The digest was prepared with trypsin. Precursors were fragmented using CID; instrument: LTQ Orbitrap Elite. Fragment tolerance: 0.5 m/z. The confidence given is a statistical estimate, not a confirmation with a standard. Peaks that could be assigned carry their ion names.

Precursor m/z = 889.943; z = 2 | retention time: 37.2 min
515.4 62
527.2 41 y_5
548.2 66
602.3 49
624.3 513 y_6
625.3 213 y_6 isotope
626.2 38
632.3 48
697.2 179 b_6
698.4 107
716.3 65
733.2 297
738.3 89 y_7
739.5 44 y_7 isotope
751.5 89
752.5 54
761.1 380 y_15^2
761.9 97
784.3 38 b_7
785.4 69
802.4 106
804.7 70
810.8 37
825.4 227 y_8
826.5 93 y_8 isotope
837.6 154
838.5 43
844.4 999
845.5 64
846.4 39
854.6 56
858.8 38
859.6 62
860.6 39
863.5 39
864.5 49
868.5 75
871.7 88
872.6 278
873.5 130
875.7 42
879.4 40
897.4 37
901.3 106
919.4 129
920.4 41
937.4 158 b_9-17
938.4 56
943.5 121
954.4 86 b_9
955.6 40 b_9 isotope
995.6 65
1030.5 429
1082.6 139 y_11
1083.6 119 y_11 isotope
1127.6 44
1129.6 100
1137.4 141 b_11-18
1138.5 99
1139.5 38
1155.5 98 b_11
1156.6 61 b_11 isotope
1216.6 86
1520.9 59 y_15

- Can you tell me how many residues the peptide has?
  17 amino acid residues.

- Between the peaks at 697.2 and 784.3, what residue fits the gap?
  Gap 87.1: serine (S), residue mass 87.0.

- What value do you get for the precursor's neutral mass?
  1777.871 Da, calculated as (m/z − 1.00728) × 2.

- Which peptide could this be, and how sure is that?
  (+57.02)-NSPNNISGISNPPGTPR, probability 90%

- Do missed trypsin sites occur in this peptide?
  Missed cleavages: none.

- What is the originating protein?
  Single-stranded DNA-binding protein 3 (Ssbp3, Q9R050), residues 319 to 335.

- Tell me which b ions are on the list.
  b6, b7, b9 and b11.

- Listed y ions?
  y5, y6, y7, y8, y11 and y15.